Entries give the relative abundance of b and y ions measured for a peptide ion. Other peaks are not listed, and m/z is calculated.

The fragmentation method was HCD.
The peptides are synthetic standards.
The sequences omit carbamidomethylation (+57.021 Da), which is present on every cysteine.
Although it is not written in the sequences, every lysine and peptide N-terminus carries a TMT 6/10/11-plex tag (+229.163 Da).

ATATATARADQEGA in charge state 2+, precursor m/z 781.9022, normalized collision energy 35
147.076  3 "y2"
276.119  1 "y3"
301.207  29 "b1"
402.255  14 "b2"
404.178  2 "y4"
473.292  14 "b3"
487.285  11 "b8^2"
522.804  3 "b9^2"
574.340  12 "b4"
580.317  100 "b10^2"
644.346  8 "b11^2"
645.377  15 "b5"
708.868  23 "b12^2"
737.378  9 "b13^2"
918.428  5 "y9"
989.465  7 "y10"
1090.512  11 "y11"
1159.627  2 "b10"
1161.549  10 "y12"
1262.597  21 "y13"

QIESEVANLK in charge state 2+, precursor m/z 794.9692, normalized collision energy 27
358.229  100 "b1"
376.276  94 "y1"
471.313  80 "b2"
489.360  33 "y2"
600.355  59 "b3"
603.403  31 "y3"
674.440  39 "y4"
773.508  40 "y5"
816.430  35 "b5"
902.551  12 "y6"
915.498  26 "b6"
986.536  20 "b7"
989.583  30 "y7"
1118.625  30 "y8"
1213.663  22 "b9"
1231.710  31 "y9"

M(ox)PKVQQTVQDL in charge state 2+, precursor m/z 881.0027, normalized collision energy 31
132.102  5 "y1"
247.129  3 "y2"
375.187  16 "y3"
377.206  39 "b1"
474.258  3 "b2"
529.825  10 "b5^2"
575.304  3 "y5"
593.855  25 "b6^2"
644.378  63 "y9^2"
692.904  4 "y10^2"
693.913  74 "b8^2"
703.362  3 "y6"
757.942  64 "b9^2"
815.455  100 "b10^2"
930.585  5 "b4"
1058.643  5 "b5"
1186.702  5 "b6"
1287.747  6 "y9"
1384.800  22 "y10"
1386.818  5 "b8"

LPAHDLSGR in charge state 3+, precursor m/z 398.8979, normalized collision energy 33
175.119  9 "y1"
232.140  4 "y2"
319.172  21 "y3"
324.705  16 "b4^2"
342.675  30 "y6^2"
343.254  46 "b1"
378.193  2 "y7^2"
382.219  40 "b5^2"
426.720  8 "y8^2"
432.257  49 "y4"
438.761  2 "b6^2"
440.307  14 "b2"
511.344  100 "b3"
547.283  66 "y5"
684.342  6 "y6"
755.379  2 "y7"
852.432  1 "y8"

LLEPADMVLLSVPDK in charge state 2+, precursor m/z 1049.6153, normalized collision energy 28
343.254  14 "b1"
376.276  48 "y1"
456.338  20 "b2"
585.381  71 "b3"
588.355  100 "y3"
687.424  14 "y4"
753.471  5 "b5"
774.456  28 "y5"
868.498  35 "b6"
887.540  13 "y6"
999.538  10 "b7"
1000.624  14 "y7"
1098.607  17 "b8"
1211.691  15 "b9"
1230.733  16 "y9"
1324.775  20 "b10"
1345.760  3 "y10"
1411.807  8 "b11"
1510.875  5 "b12"
1513.850  21 "y12"

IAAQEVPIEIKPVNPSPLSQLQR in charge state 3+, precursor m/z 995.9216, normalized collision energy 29
175.119  9 "y1"
343.254  23 "b1"
414.291  17 "b2"
485.328  14 "b3"
613.387  11 "b4"
742.430  37 "b5"
826.013  100 "b11^2"
841.498  66 "b6"
847.002  17 "y13^2"
874.540  3 "b12^2"
903.544  20 "y14^2"
924.074  17 "b13^2"
968.065  9 "y15^2"
981.095  31 "b14^2"
1025.574  40 "y9"
1051.635  6 "b8"
1073.138  54 "b16^2"
1122.667  14 "y18^2"
1139.617  20 "y10"
1178.206  3 "b18^2"
1180.677  14 "b9"
1187.189  6 "y19^2"
1238.685  6 "y11"
1251.218  9 "y20^2"
1286.737  11 "y21^2"
1293.762  6 "b10"
1322.255  17 "y22^2"
1335.738  91 "y12"
1406.323  9 "b22^2"
1651.019  3 "b11"
1692.996  9 "y13"
1806.080  3 "y14"

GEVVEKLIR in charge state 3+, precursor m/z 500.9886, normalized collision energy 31
175.119  56 "y1"
379.776  22 "y4^2"
416.234  11 "b2"
515.303  22 "b3"
543.366  11 "y7^2"
550.839  67 "b6^2"
607.381  100 "b7^2"
607.887  33 "y8^2"
614.371  11 "b4"
663.924  100 "b8^2"
743.414  11 "b5"

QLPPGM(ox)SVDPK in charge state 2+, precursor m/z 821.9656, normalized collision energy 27
358.229  18 "b1"
376.276  2 "y1"
471.313  47 "b2"
473.328  100 "y2"
568.366  3 "b3"
586.813  21 "y9^2"
588.355  3 "y3"
643.355  3 "y10^2"
774.456  1 "y5"
1055.576  1 "b8"
1075.566  3 "y8"
1170.603  22 "b9"
1172.618  13 "y9"
1285.702  1 "y10"

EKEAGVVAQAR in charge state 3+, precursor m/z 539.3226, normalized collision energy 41
175.119  77 "y1"
246.156  7 "y2"
358.739  7 "b2^2"
359.213  13 "b1"
374.215  7 "y3"
423.260  28 "b3^2"
445.252  14 "y4"
458.779  16 "b4^2"
487.290  72 "b5^2"
536.824  100 "b6^2"
544.320  15 "y5"
586.358  56 "b7^2"
621.877  24 "b8^2"
629.377  17 "y10^2"
643.389  6 "y6"
685.906  10 "b9^2"
700.410  19 "y7"
771.447  26 "y8"
900.490  14 "y9"
973.572  8 "b5"
1072.640  7 "b6"
1171.709  4 "b7"

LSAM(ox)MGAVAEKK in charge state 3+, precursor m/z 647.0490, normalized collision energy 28
343.254  100 "b1"
367.270  79 "y2^2"
376.276  53 "y1"
430.286  20 "b2"
431.792  27 "y3^2"
467.310  51 "y4^2"
501.323  19 "b3"
516.845  34 "y5^2"
580.874  27 "y7^2"
719.912  8 "y9^2"
733.534  6 "y2"
755.430  9 "y10^2"
782.436  13 "b11^2"
798.946  55 "y11^2"
862.576  7 "y3"
907.458  10 "b7"
933.613  16 "y4"

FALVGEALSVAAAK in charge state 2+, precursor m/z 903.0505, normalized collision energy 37
376.276  49 "y1"
377.239  51 "b1"
447.313  39 "y2"
448.276  85 "b2"
518.350  38 "y3"
561.360  100 "b3"
589.387  45 "y4"
660.428  53 "b4"
688.456  16 "y5"
717.450  16 "b5"
775.488  29 "y6"
846.492  31 "b6"
888.572  14 "y7"
917.529  27 "b7"
959.609  15 "y8"
1030.613  16 "b8"
1088.651  6 "y9"
1117.646  12 "b9"
1145.673  31 "y10"
1216.714  3 "b10"
1244.741  14 "y11"
1287.751  8 "b11"
1357.825  6 "y12"
1358.788  7 "b12"
1428.862  6 "y13"
1429.825  5 "b13"